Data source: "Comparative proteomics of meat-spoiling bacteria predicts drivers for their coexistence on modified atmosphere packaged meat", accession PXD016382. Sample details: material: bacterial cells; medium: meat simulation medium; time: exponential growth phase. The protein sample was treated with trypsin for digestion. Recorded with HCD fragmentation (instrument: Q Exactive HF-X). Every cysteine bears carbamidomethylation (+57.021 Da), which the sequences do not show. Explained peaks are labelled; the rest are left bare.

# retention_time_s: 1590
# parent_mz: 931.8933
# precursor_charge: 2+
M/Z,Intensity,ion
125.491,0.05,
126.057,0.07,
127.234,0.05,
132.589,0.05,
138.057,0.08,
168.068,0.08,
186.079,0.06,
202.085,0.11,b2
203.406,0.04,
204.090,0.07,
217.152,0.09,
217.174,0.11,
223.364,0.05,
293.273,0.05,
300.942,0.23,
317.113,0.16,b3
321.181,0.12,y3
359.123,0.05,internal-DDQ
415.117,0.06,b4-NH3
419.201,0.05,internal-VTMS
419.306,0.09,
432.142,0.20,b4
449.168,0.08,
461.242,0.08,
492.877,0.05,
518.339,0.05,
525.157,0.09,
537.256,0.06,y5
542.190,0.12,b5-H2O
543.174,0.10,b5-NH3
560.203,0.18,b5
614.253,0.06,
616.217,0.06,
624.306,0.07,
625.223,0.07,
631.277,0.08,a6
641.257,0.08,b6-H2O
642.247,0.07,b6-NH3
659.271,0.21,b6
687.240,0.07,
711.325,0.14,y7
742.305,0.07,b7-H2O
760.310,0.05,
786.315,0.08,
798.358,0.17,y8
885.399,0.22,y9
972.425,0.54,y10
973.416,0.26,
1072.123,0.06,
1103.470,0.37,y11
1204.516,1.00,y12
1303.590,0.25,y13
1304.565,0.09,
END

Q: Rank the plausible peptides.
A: {"SNDDQVTMSSSSSSESSK": 0.99}

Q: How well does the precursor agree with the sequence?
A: The calculated m/z equals 931.8814; accordingly, the error equals +12.7 ppm.

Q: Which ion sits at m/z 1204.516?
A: m/z: 1204.516 | Ion: y12 | Description: the last 12 residues (TMSSSSSSESSK), charge 1+

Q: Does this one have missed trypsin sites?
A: None were missed.

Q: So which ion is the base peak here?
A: The peak at m/z 1204.516 is assigned to y12, which represents the last 12 residues (TMSSSSSSESSK), charge 1+.